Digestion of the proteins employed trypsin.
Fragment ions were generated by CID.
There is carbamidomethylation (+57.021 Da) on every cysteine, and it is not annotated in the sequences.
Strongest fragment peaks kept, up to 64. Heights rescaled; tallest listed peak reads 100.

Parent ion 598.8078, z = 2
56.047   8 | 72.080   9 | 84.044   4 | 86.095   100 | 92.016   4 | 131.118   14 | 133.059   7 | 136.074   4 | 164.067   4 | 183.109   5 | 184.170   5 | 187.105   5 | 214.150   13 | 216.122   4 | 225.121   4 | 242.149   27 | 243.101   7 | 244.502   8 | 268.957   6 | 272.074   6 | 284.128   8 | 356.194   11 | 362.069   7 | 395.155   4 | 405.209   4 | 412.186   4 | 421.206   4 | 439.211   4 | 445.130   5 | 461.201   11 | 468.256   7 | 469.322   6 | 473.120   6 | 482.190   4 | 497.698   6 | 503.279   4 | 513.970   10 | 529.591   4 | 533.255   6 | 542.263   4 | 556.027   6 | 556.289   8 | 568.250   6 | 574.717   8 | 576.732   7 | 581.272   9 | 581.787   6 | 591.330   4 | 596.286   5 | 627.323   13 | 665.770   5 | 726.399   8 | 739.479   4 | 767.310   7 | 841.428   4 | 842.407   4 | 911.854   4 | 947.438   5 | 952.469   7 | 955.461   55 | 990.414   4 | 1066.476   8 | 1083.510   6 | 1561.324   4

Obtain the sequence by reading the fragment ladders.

With a charge of 2+, the precursor at m/z 598.8078 amounts to 1195.601 Da as a neutral molecule.

y series from the C-terminal end, starting value H2O + H+ (19.018):
y? 556.289: +537.271 = an open gap
y? 627.323: +71.034 = A
y? 726.399: +99.076 = V
y? 841.428: +115.029 = D
y? 955.461: +114.033 = N
y? 1083.510: +128.049 = Q
From the final y ion to the whole peptide (MH+): 113.10 = L/I

b ladder, read from the N-terminal end, beginning with a proton (1.007):
b2 242.149: +241.142 = maybe L/I + Q; order not shown
b3 356.194: +114.045 = N

Result: LQNDVA<537.271>, incomplete where a mass is shown. Mass does not tell L from I, so L stands for either.

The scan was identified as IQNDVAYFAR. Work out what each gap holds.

YFAR accounts for the 537.271 gap (calc. 537.270).
The peptide's calculated mass is 1195.599 Da.

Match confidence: very strong, 99%
Identified fragments: 72.080 is imm(V) | 84.044 is imm(Q-NH3) | 86.095 is imm(L/I) | 136.074 is imm(Y) | 225.121 is b_2-NH3 | 242.149 is b_2 | 356.194 is b_3 | 421.206 is y_7++ | 533.255 is y_9-H2O++ | 542.263 is y_9++ | 556.289 is y_4 | 627.323 is y_5 | 726.399 is y_6 | 841.428 is y_7 | 955.461 is y_8 | 1066.476 is y_9-NH3 | 1083.510 is y_9